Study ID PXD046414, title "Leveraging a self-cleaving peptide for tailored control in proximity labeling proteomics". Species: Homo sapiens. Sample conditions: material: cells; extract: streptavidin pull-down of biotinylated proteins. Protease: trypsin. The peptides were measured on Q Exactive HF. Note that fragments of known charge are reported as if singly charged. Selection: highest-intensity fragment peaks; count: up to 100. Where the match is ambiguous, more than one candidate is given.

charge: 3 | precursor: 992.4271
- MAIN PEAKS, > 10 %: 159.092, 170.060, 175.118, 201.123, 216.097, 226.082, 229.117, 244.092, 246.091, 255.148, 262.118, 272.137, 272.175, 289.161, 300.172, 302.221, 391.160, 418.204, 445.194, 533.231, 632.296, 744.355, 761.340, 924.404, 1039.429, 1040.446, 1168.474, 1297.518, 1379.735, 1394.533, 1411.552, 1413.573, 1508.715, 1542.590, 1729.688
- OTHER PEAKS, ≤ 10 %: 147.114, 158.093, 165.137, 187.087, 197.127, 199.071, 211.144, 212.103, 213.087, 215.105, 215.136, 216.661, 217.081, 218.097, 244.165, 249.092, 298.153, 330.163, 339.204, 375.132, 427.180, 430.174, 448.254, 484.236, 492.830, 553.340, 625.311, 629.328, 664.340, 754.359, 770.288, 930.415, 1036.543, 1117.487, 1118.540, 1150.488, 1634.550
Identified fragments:
  175.118 y1 +R
  289.161 y2 +N
  418.204 y3 +E
  533.231 y4 +D
  632.296 y5 +V
  761.340 y6 +E
  924.404 y7 +Y
  1039.429 y8 +D
  1168.474 y9 +E
  1297.518 y10 +E
  1411.552 y11 +N
  1542.590 y12 +M
  300.172 b2 +WI
  629.328 b5 +LDT
  744.355 b6 +D
  1118.540 b9 +IFN
  158.093 y1-NH3
  272.137 y2-NH3
  1394.533 y11-NH3
  272.175 a2
  199.071 int(DT-H2O)
  201.123 int(LD-CO)
  216.097 int(NE-CO)
  217.081 int(DT)
  218.097 int(MN-CO)
  226.082 int(NE-H2O)
  229.117 int(LD)
  244.092 int(NE)
  246.091 int(MN)
  262.118 int(FN)
  330.163 int(LDT)
  375.132 int(MNE)
  391.160 int(FNE)
  430.174 int(NEW)
  445.194 int(LDTD)
  159.092 immonium W
Best candidate: WILDTDIFNEWMNEEDYEVDENR 99%
Modifications: none
Precursor mass error: -0.3 ppm
Share of listed intensity explained: 76%
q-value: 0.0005
Protein match: SWI/SNF complex subunit SMARCC1 (SMARCC1, Q92922)
Organism: Homo sapiens
Stretches of unproven order: W1-I2, L3-T5, I7-N9, E10-W11